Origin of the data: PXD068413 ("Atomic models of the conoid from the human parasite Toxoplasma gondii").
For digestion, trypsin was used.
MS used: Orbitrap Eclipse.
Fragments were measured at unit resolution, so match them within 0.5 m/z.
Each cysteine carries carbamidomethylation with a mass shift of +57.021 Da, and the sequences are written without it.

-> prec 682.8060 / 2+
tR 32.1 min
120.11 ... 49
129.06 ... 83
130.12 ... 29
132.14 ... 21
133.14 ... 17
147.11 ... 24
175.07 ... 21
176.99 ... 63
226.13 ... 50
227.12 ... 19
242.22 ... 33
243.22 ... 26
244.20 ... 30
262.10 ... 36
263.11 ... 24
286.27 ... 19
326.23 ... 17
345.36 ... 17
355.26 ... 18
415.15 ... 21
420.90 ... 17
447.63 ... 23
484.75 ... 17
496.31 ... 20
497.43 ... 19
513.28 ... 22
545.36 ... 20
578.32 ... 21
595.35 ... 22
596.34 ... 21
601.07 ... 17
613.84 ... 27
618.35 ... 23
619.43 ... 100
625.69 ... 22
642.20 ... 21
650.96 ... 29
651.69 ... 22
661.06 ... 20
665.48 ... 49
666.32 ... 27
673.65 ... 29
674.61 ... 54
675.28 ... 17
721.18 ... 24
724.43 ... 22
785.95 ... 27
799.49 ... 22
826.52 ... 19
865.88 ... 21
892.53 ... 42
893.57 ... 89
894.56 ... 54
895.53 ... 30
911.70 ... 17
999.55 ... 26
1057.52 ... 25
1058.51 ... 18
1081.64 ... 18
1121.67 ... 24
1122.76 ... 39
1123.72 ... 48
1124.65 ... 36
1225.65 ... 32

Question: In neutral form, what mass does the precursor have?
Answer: The calculation (m/z − 1.00728) × 2 returns 1363.597 Da.

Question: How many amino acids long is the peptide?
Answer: Residue count: 11.

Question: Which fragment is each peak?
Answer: y1 +K at 147.11, y2 +D at 262.10, y4 +SF at 496.31, y5 +V at 595.35, y6 +E at 724.43, y9 +SM[+15.9949]Y at 1121.67, b2 +DK at 244.20, y1-18 at 129.06, y5-17 at 578.32, b2-18 at 226.13, precursor-18^2 at 673.65, precursor-17^2 at 674.61, immonium F at 120.11

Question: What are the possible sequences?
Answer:
- DKSM[+15.9949]YEVSFDK: 99%

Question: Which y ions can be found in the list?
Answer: y1, y2, y4, y5, y6 and y9.

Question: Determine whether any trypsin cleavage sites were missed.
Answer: 1 missed: after K2.

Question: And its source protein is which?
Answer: Eukaryotic porin, putative (TGME49_218280, A0A125YIH2), residues 275 to 285.